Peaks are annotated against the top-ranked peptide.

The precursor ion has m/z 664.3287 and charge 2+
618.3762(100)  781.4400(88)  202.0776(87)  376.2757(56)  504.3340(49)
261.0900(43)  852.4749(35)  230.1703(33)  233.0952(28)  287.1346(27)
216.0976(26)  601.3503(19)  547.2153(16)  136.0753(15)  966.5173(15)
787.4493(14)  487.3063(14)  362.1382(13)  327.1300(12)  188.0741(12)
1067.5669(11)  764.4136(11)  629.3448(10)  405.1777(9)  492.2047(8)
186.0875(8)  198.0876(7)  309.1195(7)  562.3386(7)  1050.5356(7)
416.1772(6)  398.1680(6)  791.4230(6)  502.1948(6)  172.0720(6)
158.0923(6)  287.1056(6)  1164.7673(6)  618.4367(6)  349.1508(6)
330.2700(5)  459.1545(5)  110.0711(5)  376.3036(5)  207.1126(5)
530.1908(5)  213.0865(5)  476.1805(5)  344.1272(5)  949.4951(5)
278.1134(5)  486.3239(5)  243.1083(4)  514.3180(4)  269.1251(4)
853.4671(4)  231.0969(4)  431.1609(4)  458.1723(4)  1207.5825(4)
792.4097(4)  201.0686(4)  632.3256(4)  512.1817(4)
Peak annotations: 376.2757 [y1]; 504.3340 [y2]; 618.3762 [y3]; 781.4400 [y4]; 852.4749 [y5]; 966.5173 [y6]; 1067.5669 [y7]; 261.0900 [b2]; 362.1382 [b3]; 476.1805 [b4]; 547.2153 [b5]; 486.3239 [y2-18]; 487.3063 [y2-17]; 601.3503 [y3-17]; 764.4136 [y4-17]; 949.4951 [y6-17]; 1050.5356 [y7-17]; 344.1272 [b3-18]; 458.1723 [b4-18]; 459.1545 [b4-17]; 530.1908 [b5-17]; 233.0952 [a2]; 158.0923 [int. NA-28]; 186.0875 [int. NA]; 198.0876 [int. TN-18]; 213.0865 [int. ET-18]; 216.0976 [int. TN]; 231.0969 [int. ET]; 243.1083 [int. NQ]; 269.1251 [int. TNA-18]; 278.1134 [int. YN]; 287.1346 [int. TNA]; 349.1508 [int. NAY]; 416.1772 [int. ETNA]; 136.0753 [imm Y]; 230.1703 [cleaved tag]
Shortlist: {"METNAYNQK(+229.16)": 0.99}
Theoretical neutral mass: 1326.6441 Da
Precursor error: -0.9 ppm
Bond coverage: 7 of 8
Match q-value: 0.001
Observed mass: 1326.643 Da
Residues whose order the peaks leave open: M1-E2

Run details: Species of origin: Chryseobacterium sp. P567. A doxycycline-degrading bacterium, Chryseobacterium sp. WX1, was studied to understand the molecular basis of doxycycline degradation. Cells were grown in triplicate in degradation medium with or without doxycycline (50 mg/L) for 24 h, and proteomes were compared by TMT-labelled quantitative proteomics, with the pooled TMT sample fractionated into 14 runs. The protein sample was treated with trypsin for digestion. MS instrument: Orbitrap Exploris 480 | fragmentation: HCD.